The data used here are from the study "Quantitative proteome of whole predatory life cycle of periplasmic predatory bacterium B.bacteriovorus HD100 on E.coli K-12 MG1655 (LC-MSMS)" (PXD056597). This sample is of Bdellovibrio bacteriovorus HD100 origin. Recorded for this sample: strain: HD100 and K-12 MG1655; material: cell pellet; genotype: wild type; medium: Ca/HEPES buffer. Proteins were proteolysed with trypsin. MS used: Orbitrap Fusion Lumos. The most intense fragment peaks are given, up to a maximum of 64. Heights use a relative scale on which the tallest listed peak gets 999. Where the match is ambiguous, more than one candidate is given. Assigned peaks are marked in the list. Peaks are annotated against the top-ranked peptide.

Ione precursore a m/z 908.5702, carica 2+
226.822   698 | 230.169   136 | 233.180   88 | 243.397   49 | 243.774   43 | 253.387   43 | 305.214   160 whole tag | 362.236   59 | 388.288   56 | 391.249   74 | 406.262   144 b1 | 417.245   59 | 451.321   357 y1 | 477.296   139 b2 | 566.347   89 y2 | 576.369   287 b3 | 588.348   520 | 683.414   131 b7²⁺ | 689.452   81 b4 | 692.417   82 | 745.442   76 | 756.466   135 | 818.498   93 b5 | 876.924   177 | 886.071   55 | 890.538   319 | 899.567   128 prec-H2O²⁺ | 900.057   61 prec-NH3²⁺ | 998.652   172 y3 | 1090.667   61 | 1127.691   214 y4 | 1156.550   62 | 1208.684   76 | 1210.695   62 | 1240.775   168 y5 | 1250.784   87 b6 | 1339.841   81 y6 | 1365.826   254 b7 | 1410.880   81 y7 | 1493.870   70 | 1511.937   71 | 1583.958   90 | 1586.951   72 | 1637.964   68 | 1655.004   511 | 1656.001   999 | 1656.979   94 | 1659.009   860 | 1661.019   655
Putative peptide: (tmtpro)-TAVIEK(tmtpro)DK(tmtpro)
Confidence: confident
Elemental formula: C63[13C]21H145N13[15N]6O23
Calculated mass: 1815.1287 Da
Share of listed intensity explained: 30%
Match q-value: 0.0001
Organism: Bdellovibrio bacteriovorus